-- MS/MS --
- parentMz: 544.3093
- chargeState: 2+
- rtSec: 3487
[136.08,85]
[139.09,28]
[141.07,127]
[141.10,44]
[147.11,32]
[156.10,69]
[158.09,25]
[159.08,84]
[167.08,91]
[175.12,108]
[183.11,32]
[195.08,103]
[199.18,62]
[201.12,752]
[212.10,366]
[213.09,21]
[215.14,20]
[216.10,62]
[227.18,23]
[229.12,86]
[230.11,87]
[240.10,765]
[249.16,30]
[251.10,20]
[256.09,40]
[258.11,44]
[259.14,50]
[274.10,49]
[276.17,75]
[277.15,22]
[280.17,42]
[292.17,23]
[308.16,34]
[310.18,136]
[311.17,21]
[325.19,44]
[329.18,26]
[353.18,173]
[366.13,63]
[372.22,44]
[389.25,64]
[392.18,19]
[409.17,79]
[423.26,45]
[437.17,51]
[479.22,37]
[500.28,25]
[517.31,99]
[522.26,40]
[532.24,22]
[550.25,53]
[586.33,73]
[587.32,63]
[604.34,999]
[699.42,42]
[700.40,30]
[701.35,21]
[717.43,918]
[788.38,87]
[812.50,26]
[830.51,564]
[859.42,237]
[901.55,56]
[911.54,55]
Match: [Carbamidomethyl]-EALISQLTR (70%) or E[Carbamidomethyl]ALISQLTR (15%)
The peaks do not settle the modification site.
Precursor neutral mass: 1086.604 Da
Assignments (best match): 158.09 = y1-NH3+ | 159.08 = a1+ | 175.12 = y1+ | 183.11 = internal IS-H2O | 199.18 = internal LI-CO | 201.12 = internal IS | 215.14 = internal LT | 216.10 = internal SQ | 227.18 = internal LI | 230.11 = a2+ | 240.10 = b2-H2O+ | 258.11 = b2+ | 259.14 = y2-NH3+ | 276.17 = y2+ | 311.17 = internal ISQ-H2O | 329.18 = internal ISQ | 353.18 = b3-H2O+ | 372.22 = y3-NH3+ | 389.25 = y3+ | 500.28 = y4-NH3+ | 517.31 = y4+ | 586.33 = y5-H2O+ | 587.32 = y5-NH3+ | 604.34 = y5+ | 699.42 = y6-H2O+ | 700.40 = y6-NH3+ | 717.43 = y6+ | 812.50 = y7-H2O+ | 830.51 = y7+ | 901.55 = y8+

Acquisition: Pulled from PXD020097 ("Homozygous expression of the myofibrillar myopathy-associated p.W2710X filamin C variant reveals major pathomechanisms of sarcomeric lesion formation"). Sample from Mus musculus. Experimental condition: material: soleus muscle fiber sarcoplasm, laser-microdissected; extract: tryptic digest. Proteins were subjected to digestion with trypsin. The data come from Q Exactive.